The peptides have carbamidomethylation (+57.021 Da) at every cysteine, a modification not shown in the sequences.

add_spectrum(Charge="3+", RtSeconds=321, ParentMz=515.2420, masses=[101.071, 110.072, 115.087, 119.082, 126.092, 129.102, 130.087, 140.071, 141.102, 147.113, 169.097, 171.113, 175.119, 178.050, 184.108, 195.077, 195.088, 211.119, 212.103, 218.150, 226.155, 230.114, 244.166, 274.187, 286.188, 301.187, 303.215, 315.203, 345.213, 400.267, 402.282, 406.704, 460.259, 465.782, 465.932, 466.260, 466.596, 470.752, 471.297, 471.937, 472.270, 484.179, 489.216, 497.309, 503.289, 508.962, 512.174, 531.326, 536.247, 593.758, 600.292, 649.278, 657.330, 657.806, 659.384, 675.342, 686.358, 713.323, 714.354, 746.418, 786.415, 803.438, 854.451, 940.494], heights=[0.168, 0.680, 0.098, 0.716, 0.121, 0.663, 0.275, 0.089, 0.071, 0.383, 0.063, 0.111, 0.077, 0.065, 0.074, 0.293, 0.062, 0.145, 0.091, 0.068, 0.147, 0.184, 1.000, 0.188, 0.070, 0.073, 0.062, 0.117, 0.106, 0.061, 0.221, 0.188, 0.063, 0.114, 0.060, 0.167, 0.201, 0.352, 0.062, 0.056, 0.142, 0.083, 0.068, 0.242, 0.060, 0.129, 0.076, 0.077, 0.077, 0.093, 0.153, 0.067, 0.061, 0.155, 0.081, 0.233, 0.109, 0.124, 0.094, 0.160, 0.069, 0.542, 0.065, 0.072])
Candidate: TQDSGDHGSQEVRK
Match confidence: 0.99
Mods: none | Elemental formula: C60H98N22O26 | Calculated monoisotopic mass: 1542.7023 Da | Precursor mass error: +1.2 ppm | Protein: Ladinin-1 (Lad1, P57016) | Precursor neutral mass: 1542.704 Da
Peaks accounted for:
Imm-Q 101.071
Imm-H 110.072
y1-18 129.102
y1-17 130.087
y1 147.113
b2-18 212.103
b2 230.114
y2-17 286.188
y2 303.215
y3 402.282
y8^2 470.752
y4 531.326
y11^2 600.292
y12^2 657.806
y5 659.384
y13-17^2 713.323
y6 746.418
y7-17 786.415
y7 803.438
y8 940.494

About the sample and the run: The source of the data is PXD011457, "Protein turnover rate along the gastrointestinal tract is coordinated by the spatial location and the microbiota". In terms of species, the sample is from Mus musculus. Sample conditions: fraction: SAX fraction pH 11. Digestion of the proteins employed trypsin. Tandem mass spectra were obtained by HCD.